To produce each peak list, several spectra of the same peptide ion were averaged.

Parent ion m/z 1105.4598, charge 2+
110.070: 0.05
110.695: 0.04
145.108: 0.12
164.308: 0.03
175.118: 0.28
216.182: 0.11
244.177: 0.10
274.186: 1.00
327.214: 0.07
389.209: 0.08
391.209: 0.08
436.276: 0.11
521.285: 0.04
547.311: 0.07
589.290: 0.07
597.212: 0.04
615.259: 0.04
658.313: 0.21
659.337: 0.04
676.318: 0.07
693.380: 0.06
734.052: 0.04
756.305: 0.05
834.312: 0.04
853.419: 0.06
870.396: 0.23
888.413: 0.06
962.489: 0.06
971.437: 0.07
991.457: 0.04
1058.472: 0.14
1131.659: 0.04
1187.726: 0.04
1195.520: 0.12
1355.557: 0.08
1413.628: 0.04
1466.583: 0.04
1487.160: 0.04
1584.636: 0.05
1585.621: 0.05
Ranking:
  [iTRAQ4plex]-VM[Oxidation]HTQC[Carbamidomethyl]HSTPDS[Phospho]AEDVR [likely, 75%]
  [iTRAQ4plex]-VM[Oxidation]HTQC[Carbamidomethyl]HST[Phospho]PDSAEDVR [unlikely, 20%]
From protein: Alpha-2-HS-glycoprotein (Ahsg, P29699)
Organism: Mus musculus
Fragment assignments, assuming the first: 175.118 y1, 274.186 y2, 389.209 y3, 589.290 y5, 244.177 b1, 391.209 b2, 658.313 y6-H3PO4, 870.396 y8-H3PO4, 971.437 y9-H3PO4, 1058.472 y10-H3PO4, 1195.520 y11-H3PO4, 1355.557 y12-H3PO4, 1584.636 y14-H3PO4, 327.214 b2-CH4SO, 693.380 b5-CH4SO, 216.182 a1, 110.070 Imm-H, 145.108 cleaved tag, 1585.621 y14-H3PO4 iso1

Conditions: Source organism: Mus musculus. Fragment ions were generated by HCD.